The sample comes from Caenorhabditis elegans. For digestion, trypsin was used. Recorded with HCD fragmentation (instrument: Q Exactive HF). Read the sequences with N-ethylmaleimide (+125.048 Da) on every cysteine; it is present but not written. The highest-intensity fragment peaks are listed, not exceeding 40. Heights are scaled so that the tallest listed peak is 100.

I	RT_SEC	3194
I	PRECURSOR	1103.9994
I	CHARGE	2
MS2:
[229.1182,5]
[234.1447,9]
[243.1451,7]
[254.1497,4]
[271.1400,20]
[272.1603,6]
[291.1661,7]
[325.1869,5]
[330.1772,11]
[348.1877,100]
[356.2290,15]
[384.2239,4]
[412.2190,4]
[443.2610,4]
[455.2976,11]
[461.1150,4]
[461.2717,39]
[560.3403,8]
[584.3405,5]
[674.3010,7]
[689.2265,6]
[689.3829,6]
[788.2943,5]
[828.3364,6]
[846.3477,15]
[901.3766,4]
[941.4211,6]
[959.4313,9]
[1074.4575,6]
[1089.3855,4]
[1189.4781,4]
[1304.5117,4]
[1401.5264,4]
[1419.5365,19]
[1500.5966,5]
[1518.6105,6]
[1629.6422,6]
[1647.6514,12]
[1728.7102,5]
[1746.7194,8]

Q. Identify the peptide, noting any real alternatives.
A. IGTASEDGDIDDDDVEVIK[GG]S (confidence 0.99)

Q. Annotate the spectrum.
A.
229.1182 internal DI
254.1497 b(3)-H2O+
272.1603 b(3)+
325.1869 b(4)-H2O+
330.1772 y(2)-H2O+
348.1877 y(2)+
356.2290 internal IK[GG]
412.2190 b(5)-H2O+
443.2610 y(3)-H2O+
455.2976 internal VIK[GG]
461.1150 internal DDDD
461.2717 y(3)+
560.3403 y(4)+
584.3405 internal EVIK[GG]
674.3010 b(7)+
689.3829 y(5)+
828.3364 b(9)-H2O+
846.3477 b(9)+
941.4211 b(10)-H2O+
959.4313 b(10)+
1074.4575 b(11)+
1189.4781 b(12)+
1304.5117 b(13)+
1401.5264 b(14)-H2O+
1419.5365 b(14)+
1500.5966 b(15)-H2O+
1518.6105 b(15)+
1629.6422 b(16)-H2O+
1647.6514 b(16)+
1728.7102 b(17)-H2O+
1746.7194 b(17)+

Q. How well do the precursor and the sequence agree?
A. The expected m/z is 1103.9953, making the error +3.7 ppm.

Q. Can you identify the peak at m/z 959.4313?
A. Identity of m/z 959.4313: b(10)+ - the first 10 residues (IGTASEDGDI), charge 1+.